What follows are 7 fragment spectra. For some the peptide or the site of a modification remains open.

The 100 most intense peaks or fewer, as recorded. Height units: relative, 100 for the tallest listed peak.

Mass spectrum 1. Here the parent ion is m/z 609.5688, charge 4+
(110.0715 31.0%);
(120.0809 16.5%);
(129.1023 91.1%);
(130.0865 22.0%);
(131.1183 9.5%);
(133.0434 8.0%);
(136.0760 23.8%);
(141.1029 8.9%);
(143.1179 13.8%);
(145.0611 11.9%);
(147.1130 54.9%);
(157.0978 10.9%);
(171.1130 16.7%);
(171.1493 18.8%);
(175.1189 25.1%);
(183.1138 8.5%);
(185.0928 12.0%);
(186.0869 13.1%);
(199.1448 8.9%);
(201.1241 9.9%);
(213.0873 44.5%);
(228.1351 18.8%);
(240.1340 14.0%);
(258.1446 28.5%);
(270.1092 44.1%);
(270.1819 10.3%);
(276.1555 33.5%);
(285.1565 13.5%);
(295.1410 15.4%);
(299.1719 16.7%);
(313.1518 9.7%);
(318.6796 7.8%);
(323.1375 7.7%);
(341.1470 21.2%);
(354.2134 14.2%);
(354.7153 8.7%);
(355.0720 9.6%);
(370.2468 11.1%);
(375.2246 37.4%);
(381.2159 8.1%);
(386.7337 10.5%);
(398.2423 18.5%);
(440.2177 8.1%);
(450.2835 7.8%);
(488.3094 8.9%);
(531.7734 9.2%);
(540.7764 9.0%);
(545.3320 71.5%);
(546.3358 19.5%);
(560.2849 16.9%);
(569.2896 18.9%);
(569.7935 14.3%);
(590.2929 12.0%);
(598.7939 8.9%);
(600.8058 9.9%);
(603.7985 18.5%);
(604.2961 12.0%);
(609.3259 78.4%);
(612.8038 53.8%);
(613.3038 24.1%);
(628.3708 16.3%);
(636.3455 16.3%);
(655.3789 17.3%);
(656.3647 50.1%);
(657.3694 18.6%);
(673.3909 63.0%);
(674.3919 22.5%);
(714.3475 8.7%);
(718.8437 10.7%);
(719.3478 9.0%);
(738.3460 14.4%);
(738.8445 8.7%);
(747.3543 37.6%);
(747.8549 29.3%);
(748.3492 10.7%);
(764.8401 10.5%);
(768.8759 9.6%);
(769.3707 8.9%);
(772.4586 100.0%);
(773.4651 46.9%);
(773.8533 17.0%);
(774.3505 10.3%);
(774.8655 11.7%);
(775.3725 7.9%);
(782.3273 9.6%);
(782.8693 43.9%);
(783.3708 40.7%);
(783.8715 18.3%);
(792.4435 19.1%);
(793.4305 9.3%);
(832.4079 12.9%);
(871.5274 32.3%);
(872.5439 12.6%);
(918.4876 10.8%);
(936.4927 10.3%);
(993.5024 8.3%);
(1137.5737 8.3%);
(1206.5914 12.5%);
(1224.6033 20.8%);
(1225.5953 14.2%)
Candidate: K[+57.0215]ALHEGVGSGSGSPDGAVVQGLVEK - low, 40% or KALH[+57.0215]EGVGSGSGSPDGAVVQGLVEK - very low, 15% or KALHE[+57.0215]GVGSGSGSPDGAVVQGLVEK - very low, 10% or something unlisted - very low, 35%
Identified fragments under the best match:
147.1130: y1
276.1555: y2
375.2246: y3
488.3094: y4
545.3320: y5
673.3909: y6
772.4586: y7
386.7337: y7^2+
871.5274: y8
370.2468: b3
636.3455: b5
318.6796: b5^2+
792.4435: b7
936.4927: b9
993.5024: b10
540.7764: b11^2+
1137.5737: b12
569.2896: b12^2+
1224.6033: b13
612.8038: b13^2+
718.8437: b15^2+
747.3543: b16^2+
782.8693: b17^2+
832.4079: b18^2+
129.1023: y1-H2O
130.0865: y1-NH3
258.1446: y2-H2O
655.3789: y6-H2O
656.3647: y6-NH3
240.1340: b2-NH3
120.0809: b2-H2O^2+
918.4876: b9-H2O
531.7734: b11-H2O^2+
560.2849: b12-H2O^2+
1206.5914: b13-H2O
603.7985: b13-H2O^2+
738.3460: b16-H2O^2+
143.1179: int. AV-CO
145.0611: int. GS
157.0978: int. GV
171.1130: int. AV
171.1493: int. VV-CO
185.0928: int. SP
186.0869: int. QG
199.1448: int. VV
213.0873: int. PD
228.1351: int. VQ
270.1092: int. PDG
270.1819: int. AVV
285.1565: int. VQG
299.1719: int. QGL
341.1470: int. PDGA
398.2423: int. AVVQ
440.2177: int. PDGAV
110.0715: H immonium
546.3358: y5 isotope
569.7935: b12^2+ isotope
604.2961: b13-H2O^2+ isotope
613.3038: b13^2+ isotope
657.3694: y6-NH3 isotope
674.3919: y6 isotope
719.3478: b15^2+ isotope
738.8445: b16-H2O^2+ isotope
747.8549: b16^2+ isotope
773.4651: y7 isotope
783.3708: b17^2+ isotope
783.8715: b17^2+ 2nd isotope

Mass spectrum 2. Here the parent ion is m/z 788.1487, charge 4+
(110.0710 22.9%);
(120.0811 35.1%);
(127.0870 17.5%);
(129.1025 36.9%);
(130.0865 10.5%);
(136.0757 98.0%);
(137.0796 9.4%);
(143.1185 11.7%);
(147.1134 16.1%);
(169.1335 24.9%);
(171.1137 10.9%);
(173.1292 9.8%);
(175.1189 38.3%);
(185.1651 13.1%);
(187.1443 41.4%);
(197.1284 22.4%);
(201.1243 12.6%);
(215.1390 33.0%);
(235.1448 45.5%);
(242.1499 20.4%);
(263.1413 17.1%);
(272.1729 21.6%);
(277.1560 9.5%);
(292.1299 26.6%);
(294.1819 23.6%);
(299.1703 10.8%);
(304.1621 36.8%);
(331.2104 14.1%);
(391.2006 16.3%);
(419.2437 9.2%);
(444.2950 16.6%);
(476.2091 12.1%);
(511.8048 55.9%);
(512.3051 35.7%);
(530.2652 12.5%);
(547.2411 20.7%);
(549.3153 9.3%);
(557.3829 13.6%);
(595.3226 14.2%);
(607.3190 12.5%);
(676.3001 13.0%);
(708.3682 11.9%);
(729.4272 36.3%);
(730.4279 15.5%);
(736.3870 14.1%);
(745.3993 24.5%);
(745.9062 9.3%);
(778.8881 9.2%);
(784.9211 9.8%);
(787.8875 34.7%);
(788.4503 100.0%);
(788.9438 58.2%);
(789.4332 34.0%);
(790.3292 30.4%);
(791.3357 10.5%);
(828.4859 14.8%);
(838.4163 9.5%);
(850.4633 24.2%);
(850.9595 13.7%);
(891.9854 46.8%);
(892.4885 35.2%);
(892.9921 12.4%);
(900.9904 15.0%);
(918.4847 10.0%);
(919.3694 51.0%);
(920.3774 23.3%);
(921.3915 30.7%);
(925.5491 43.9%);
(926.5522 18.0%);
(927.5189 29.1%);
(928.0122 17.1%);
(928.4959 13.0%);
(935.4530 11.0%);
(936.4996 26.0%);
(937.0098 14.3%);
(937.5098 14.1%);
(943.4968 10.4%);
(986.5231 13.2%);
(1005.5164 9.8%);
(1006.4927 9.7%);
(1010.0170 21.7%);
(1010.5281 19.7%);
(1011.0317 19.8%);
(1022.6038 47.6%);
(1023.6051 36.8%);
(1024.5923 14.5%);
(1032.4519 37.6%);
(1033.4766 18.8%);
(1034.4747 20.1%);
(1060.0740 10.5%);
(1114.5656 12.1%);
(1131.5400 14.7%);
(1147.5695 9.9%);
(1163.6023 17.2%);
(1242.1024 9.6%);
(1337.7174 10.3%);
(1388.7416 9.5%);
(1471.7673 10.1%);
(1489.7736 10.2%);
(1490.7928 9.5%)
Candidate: SILQM[+15.9949]SLDH[+15.9949]HIVTPLTSLVIENEAGDER - very low, 10% or SILQM[+15.9949]SLDHH[+15.9949]IVTPLTSLVIENEAGDER - very low, 10% or SILQM[+15.9949]SLDHHIVTP[+15.9949]LTSLVIENEAGDER - very low, 10% or something unlisted - medium, 70%
Identified fragments under the best match:
175.1189: y1
304.1621: y2
476.2091: y4
547.2411: y5
676.3001: y6
790.3292: y7
919.3694: y8
1032.4519: y9
1131.5400: y10
201.1243: b2
1010.0170: b18^2+
1337.7174: b24^2+
1114.5656: y20-H2O^2+
1489.7736: b13-H2O
173.1292: a2
110.0710: H immonium
791.3357: y7 isotope
920.3774: y8 isotope

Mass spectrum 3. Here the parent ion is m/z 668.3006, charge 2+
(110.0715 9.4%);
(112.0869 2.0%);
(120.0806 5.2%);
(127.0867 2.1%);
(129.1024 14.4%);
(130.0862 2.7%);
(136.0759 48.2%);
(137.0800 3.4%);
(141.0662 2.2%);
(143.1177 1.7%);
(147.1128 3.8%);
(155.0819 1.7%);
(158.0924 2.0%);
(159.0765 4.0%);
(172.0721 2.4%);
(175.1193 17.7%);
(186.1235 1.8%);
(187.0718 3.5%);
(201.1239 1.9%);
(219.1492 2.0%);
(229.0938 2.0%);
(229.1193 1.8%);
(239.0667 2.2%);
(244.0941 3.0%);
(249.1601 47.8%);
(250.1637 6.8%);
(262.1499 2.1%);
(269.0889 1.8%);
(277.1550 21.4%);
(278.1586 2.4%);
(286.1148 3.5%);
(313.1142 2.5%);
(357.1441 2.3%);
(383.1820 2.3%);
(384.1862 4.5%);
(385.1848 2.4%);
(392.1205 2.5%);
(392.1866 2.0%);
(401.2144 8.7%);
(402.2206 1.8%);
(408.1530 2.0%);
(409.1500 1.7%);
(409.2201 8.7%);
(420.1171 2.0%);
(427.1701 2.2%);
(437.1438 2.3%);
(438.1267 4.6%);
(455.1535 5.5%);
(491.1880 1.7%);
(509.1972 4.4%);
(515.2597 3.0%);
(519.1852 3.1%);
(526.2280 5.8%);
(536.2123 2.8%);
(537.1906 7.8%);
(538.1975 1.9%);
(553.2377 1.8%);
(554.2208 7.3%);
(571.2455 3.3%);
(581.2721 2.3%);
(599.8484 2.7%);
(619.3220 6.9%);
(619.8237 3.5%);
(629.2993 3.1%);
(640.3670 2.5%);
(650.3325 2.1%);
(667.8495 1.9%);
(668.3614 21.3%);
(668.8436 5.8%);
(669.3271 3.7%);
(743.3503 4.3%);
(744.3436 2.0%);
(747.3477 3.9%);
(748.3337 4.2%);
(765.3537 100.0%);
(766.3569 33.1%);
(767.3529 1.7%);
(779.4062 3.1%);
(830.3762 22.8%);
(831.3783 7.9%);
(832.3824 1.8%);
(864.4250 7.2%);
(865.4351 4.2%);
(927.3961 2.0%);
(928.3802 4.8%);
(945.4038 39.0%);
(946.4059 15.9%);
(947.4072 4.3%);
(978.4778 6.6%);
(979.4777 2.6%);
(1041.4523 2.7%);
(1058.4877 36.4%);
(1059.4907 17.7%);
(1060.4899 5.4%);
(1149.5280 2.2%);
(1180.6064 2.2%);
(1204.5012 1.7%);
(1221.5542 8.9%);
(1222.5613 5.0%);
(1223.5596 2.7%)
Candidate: GEGNNVPSGDFSR - high, 99%
Cleavages seen: 9 of 12
Source protein: Laminin subunit alpha-3 (LAMA3, Q16787)
Identified fragments:
175.1193: y1
262.1499: y2
409.2201: y3
581.2721: y5
765.3537: y7
383.1820: y7^2+
864.4250: y8
978.4778: y9
1149.5280: y11
187.0718: b2
244.0941: b3
571.2455: b6
927.3961: b10
158.0924: y1-NH3
747.3477: y7-H2O
748.3337: y7-NH3
455.1535: b5-NH3
553.2377: b6-H2O
554.2208: b6-NH3
159.0765: a2
286.1148: int. GNN
357.1441: int. PSGD
385.1848: int. GNNV
112.0869: R-NH3 immonium
120.0806: F immonium
766.3569: y7 isotope
865.4351: y8 isotope
979.4777: y9 isotope

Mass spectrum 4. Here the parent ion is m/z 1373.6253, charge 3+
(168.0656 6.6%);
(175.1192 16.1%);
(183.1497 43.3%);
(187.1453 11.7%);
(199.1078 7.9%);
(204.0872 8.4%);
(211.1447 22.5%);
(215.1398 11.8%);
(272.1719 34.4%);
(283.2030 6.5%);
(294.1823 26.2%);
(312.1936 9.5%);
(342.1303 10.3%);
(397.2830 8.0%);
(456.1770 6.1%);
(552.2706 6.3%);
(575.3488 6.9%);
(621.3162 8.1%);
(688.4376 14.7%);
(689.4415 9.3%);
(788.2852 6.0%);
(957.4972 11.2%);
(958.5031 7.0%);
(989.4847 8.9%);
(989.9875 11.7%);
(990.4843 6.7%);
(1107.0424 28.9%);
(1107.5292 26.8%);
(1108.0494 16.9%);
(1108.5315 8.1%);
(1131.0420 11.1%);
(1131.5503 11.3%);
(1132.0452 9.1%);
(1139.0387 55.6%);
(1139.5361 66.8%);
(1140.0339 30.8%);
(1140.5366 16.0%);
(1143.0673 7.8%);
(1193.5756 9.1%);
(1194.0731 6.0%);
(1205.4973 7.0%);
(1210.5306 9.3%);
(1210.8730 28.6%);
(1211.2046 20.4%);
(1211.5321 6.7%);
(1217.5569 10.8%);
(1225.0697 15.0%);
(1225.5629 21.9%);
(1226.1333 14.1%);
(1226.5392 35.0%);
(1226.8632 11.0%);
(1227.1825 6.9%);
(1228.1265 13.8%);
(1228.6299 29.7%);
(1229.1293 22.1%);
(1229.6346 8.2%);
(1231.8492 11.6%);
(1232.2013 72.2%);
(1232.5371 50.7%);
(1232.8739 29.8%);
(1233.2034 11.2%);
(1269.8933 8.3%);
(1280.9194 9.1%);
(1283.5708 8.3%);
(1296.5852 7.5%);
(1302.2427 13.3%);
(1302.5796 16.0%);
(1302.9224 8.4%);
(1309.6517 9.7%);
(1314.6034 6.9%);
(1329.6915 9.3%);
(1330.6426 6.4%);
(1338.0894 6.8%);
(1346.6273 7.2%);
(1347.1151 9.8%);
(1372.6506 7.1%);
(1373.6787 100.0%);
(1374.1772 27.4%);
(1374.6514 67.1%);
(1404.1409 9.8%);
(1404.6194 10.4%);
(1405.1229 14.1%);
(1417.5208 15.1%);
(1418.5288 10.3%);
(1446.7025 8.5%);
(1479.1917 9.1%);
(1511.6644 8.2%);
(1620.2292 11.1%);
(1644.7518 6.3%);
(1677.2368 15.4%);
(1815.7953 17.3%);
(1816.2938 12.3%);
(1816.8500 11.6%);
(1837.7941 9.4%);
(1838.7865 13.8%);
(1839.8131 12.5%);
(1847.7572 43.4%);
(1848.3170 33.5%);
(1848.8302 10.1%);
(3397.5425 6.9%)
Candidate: LTPLPEDNSMN[+0.9840]VDQDGDPSDRM[+15.9949]EVQEQEEDISSLIR - low, 40% or LTPLPEDNSMNVDQ[+0.9840]DGDPSDRM[+15.9949]EVQEQEEDISSLIR - very low, 30% or something unlisted - very low, 30%
Identified fragments under the best match:
175.1192: y1
575.3488: y5
688.4376: y6
1446.7025: y12
989.4847: y16^2+
1139.0387: y19^2+
1225.0697: y21^2+
1346.6273: y23^2+
1404.1409: y24^2+
1620.2292: y28^2+
1677.2368: y29^2+
1847.7572: y32^2+
1269.8933: y33^3+
1302.2427: y34^3+
215.1398: b2
312.1936: b3
1107.0424: y19-CH4SO^2+
1314.6034: y23-CH4SO^2+
1338.0894: y23-NH3^2+
1815.7953: y32-CH4SO^2+
1838.7865: y32-H2O^2+
294.1823: b3-H2O
187.1453: a2
342.1303: int. PED
456.1770: int. PEDN
552.2706: int. PLPED
689.4415: y6 isotope
989.9875: y16^2+ isotope
990.4843: y16^2+ 2nd isotope
1139.5361: y19^2+ isotope
1140.0339: y19^2+ 2nd isotope
1140.5366: y19^2+ 3rd isotope
1225.5629: y21^2+ isotope
1302.5796: y34^3+ isotope
1302.9224: y34^3+ 2nd isotope
1816.2938: y32-CH4SO^2+ isotope

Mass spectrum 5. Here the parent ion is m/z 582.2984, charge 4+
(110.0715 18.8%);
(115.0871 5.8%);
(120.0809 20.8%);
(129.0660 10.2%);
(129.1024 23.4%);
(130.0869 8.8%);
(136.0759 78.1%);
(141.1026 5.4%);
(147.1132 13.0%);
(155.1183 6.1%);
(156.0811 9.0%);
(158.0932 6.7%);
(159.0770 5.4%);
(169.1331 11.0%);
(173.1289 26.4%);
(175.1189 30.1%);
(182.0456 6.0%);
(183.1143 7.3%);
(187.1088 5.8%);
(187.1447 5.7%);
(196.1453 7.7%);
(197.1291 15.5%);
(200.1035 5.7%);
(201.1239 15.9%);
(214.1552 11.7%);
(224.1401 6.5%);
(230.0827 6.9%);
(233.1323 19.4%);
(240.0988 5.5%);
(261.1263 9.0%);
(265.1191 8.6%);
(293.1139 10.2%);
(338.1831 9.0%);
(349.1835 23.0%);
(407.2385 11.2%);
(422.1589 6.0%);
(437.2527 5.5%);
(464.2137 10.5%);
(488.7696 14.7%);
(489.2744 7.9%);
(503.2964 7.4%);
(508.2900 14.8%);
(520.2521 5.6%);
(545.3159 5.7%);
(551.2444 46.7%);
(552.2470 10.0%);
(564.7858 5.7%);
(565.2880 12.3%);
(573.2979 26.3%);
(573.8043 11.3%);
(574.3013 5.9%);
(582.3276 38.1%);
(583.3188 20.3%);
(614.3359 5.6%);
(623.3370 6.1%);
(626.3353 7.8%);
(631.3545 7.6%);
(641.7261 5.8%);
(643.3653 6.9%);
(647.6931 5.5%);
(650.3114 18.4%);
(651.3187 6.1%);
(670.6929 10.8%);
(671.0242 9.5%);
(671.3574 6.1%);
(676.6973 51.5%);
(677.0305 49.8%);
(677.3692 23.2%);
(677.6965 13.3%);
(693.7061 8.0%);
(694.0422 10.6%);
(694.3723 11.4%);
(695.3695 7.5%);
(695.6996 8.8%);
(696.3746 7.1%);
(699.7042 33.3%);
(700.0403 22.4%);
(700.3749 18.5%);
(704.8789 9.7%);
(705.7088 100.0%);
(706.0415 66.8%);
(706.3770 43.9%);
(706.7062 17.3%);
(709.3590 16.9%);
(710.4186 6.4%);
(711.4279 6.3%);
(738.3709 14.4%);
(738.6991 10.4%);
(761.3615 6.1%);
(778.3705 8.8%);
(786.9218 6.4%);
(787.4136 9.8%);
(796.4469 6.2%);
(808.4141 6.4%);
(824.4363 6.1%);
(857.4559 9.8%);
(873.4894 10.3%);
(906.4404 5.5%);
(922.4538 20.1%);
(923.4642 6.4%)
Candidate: LSSARPGGLGSSS[+79.9663]LYGLGASRPR - medium, 75% or LSSARPGGLGSS[+79.9663]SLYGLGASRPR - very low, 10%
Source protein: Keratin, type II cytoskeletal 7 (KRT7, P08729)
Identified fragments under the best match:
175.1189: y1
643.3653: y6
407.2385: y8^2+
488.7696: y9^2+
545.3159: y10^2+
709.3590: y21^3+
738.3709: y22^3+
201.1239: b2
906.4404: b19^2+
158.0932: y1-NH3
626.3353: y6-NH3
796.4469: y8-NH3
623.3370: y12-H3PO4^2+
183.1143: b2-H2O
857.4559: b19-H3PO4^2+
173.1289: a2
136.0759: Y immonium
489.2744: y9^2+ isotope
738.6991: y22^3+ isotope

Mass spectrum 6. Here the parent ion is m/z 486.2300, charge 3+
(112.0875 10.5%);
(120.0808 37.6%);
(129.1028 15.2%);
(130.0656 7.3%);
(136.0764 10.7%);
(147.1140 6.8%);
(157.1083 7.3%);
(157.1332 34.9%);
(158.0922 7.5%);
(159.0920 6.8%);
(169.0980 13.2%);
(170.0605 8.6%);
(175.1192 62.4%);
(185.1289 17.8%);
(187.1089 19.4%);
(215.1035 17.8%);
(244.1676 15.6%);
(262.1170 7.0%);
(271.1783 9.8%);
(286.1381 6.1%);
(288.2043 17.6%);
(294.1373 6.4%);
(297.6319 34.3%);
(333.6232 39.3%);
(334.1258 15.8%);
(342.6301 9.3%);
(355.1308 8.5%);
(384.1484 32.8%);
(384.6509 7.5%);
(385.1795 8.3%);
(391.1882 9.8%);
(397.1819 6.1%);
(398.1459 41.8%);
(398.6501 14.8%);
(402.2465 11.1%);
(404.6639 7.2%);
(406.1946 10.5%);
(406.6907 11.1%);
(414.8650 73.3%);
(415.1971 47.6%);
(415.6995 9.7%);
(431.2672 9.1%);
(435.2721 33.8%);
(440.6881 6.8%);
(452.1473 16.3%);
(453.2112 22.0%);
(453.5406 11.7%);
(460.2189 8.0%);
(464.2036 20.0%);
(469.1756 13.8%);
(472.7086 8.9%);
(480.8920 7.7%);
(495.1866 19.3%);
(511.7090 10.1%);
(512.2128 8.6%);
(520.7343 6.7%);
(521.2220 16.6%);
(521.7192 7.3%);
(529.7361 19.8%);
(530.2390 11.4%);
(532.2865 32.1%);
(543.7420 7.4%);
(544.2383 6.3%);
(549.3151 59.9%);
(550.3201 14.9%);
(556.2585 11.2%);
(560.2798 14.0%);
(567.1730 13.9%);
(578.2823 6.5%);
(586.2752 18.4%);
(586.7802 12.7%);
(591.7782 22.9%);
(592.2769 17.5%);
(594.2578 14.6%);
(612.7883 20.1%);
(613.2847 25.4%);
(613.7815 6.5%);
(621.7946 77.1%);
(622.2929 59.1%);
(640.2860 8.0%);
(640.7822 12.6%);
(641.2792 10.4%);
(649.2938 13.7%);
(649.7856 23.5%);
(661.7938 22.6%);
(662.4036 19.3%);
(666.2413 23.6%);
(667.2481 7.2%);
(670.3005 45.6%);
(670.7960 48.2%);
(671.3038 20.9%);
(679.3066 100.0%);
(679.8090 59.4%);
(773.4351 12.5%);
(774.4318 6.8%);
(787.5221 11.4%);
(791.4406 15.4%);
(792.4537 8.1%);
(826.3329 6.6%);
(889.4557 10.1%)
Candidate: VDALNDEINFLR with a calcium ion in place of two protons (+37.947 Da); the site is not settled - fairly high, 90%
Source protein: Keratin, type II cytoskeletal 7 (KRT7, P08729)
Identified fragments:
175.1192: y1
288.2043: y2
435.2721: y3
549.3151: y4
662.4036: y5
791.4406: y6
472.7086: y7^2+
529.7361: y8^2+
586.2752: y9^2+
391.1882: y9^3+
621.7946: y10^2+
414.8650: y10^3+
679.3066: y11^2+
215.1035: b2
286.1381: b3
666.2413: b6
157.1083: y1-H2O
158.0922: y1-NH3
271.1783: y2-NH3
532.2865: y4-NH3
773.4351: y6-H2O
464.2036: y7-NH3^2+
520.7343: y8-H2O^2+
521.2220: y8-NH3^2+
612.7883: y10-H2O^2+
613.2847: y10-NH3^2+
670.3005: y11-H2O^2+
670.7960: y11-NH3^2+
187.1089: a2
157.1332: int. AL-CO
185.1289: int. AL
262.1170: int. NF
452.1473: int. ALND[+37.9469]
112.0875: R-NH3 immonium
120.0808: F immonium
415.1971: y10^3+ isotope
521.7192: y8-NH3^2+ isotope
530.2390: y8^2+ isotope
550.3201: y4 isotope
586.7802: y9^2+ isotope
613.7815: y10-NH3^2+ isotope
622.2929: y10^2+ isotope
667.2481: b6 isotope
671.3038: y11-NH3^2+ isotope
679.8090: y11^2+ isotope
774.4318: y6-H2O isotope

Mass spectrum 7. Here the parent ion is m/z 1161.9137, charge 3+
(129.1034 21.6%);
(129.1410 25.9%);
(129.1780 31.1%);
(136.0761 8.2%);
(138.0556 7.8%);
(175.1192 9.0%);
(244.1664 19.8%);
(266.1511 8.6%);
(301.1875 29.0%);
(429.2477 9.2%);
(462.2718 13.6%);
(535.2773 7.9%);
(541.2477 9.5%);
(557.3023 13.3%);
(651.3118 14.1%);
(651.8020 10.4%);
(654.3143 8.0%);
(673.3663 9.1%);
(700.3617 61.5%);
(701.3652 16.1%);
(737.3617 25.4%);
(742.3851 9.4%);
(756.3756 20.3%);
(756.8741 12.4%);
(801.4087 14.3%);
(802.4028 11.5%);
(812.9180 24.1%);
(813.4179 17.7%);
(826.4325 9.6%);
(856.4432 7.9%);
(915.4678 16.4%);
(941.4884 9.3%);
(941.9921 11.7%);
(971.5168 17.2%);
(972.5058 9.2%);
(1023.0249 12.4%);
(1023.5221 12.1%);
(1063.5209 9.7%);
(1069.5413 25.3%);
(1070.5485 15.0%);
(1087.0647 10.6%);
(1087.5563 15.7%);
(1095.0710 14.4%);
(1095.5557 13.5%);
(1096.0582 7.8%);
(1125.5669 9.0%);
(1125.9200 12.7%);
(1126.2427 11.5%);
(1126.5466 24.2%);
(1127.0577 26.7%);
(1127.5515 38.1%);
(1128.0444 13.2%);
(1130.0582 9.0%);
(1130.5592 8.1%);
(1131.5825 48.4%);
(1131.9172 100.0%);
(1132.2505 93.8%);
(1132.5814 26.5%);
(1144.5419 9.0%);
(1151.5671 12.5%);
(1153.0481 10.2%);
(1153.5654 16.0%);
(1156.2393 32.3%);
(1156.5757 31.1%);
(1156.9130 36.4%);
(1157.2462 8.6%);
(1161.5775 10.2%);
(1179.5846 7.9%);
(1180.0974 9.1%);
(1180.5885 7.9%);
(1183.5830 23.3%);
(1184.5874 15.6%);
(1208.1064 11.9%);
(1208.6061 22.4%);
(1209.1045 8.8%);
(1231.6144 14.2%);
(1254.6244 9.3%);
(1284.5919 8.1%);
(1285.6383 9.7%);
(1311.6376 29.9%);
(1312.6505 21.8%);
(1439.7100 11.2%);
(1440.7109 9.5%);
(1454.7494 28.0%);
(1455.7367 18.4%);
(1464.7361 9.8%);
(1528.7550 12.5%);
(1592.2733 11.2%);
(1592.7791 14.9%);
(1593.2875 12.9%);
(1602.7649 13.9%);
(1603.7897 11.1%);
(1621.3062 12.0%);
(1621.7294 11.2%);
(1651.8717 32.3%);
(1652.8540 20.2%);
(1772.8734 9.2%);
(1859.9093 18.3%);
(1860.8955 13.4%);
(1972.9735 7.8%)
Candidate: no reliable match

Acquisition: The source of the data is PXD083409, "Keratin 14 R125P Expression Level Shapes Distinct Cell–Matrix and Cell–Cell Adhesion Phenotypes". Material from Homo sapiens was analysed. For digestion, trypsin was used. What were the spectra measured on? Q Exactive HF.